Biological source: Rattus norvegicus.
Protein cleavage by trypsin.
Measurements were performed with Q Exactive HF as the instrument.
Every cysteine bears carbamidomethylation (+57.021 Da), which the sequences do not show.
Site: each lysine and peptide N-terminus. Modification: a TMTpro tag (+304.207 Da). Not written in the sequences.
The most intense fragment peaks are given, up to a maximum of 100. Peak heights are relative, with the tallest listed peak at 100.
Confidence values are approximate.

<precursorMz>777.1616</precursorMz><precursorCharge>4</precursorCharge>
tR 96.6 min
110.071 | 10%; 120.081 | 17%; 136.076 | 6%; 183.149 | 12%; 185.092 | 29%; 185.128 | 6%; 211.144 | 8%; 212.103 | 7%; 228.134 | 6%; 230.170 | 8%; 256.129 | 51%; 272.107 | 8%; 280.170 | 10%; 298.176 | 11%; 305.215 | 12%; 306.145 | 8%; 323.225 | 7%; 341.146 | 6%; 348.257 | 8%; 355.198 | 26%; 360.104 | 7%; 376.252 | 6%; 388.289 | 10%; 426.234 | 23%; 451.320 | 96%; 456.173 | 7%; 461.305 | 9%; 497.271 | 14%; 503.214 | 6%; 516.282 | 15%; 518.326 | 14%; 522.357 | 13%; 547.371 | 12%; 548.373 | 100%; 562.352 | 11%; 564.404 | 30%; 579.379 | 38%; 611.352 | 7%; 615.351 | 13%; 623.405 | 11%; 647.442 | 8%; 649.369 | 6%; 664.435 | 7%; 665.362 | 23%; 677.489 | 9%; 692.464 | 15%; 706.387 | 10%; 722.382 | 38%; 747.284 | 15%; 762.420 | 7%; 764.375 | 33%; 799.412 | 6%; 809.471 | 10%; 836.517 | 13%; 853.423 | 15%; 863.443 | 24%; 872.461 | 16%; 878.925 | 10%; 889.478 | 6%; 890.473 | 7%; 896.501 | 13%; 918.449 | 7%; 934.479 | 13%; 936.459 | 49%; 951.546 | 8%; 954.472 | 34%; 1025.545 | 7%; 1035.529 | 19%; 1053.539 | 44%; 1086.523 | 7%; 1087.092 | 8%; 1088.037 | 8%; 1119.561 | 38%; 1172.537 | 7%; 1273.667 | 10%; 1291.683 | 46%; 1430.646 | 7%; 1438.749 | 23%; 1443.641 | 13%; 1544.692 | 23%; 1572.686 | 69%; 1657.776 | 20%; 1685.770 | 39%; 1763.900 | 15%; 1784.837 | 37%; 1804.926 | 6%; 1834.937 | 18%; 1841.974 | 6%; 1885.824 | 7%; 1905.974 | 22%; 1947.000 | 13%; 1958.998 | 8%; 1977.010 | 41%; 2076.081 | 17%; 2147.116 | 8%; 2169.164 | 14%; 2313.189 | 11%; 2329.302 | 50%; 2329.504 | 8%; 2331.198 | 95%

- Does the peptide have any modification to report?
  Affirmative: oxidation on M4.

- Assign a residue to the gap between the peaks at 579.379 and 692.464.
  They sit 113.085 apart, and that matches leucine or isoleucine (L/I) (residue mass 113.084).

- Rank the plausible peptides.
  GVGM(ox)GMTVPISFAVFPNEDGSLQK (0.95)

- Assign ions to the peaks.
  451.320	y1+
579.379	y2+
692.464	y3+
836.517	y5+
951.546	y6+
1291.683	y9+
1438.749	y10+
461.305	b2+
518.326	b3+
665.362	b4+
722.382	b5+
853.423	b6+
954.472	b7+
1053.539	b8+
562.352	y2-NH3+
1273.667	y9-H2O+
890.473	b7-CH4SO+
936.459	b7-H2O+
1035.529	b8-H2O+
1025.545	a8+
298.176	int TVP
306.145	int SFA
341.146	int PNE
456.173	int PNED
516.282	int PISFA
615.351	int PISFAV
120.081	Imm-F
305.215	intact tag

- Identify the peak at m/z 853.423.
  m/z 853.423 represents b6+, namely the first 6 residues (GVGMGM), charge 1+.

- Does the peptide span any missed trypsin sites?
  Zero missed sites.

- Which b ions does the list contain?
  b2, b3, b4, b5, b6, b7 and b8.